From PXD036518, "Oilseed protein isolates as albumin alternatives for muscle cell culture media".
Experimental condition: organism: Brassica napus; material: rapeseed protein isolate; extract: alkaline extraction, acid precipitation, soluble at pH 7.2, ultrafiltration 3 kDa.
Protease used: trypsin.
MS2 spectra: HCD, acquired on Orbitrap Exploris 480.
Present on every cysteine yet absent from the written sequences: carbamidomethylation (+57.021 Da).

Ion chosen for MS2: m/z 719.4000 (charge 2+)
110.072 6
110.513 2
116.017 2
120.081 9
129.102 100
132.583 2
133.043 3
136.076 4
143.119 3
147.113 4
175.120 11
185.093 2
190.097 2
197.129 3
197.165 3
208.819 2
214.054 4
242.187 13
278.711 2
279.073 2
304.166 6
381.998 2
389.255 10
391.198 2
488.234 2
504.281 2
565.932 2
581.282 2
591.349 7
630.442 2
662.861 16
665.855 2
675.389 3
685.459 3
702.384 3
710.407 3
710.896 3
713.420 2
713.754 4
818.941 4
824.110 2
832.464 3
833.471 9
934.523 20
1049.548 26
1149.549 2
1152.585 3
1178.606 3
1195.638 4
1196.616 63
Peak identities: 175.120 -> y1 | 591.349 -> y5 | 833.471 -> y7 | 934.523 -> y8 | 1196.616 -> y10 | 662.861 -> y11++ | 242.187 -> b2 | 389.255 -> b3 | 504.281 -> b4 | 1049.548 -> b9 | 702.384 -> y6-H2O | 1178.606 -> y10-H2O | 710.896 -> parent-NH3++ | 391.198 -> int(KFN(deam)) | 120.081 -> F immonium
Best candidate: IKFN(deam)TLETTLTR
Est. probability: 99%
Not ruled out: none
Formula: C64H108N16O21; Calculated mass: 1436.7875 Da; Error: -1.4 ppm; Explained intensity: 50%; Observed mass: 1436.785 Da; Order not shown by the fragments: L6-E7, L10-T11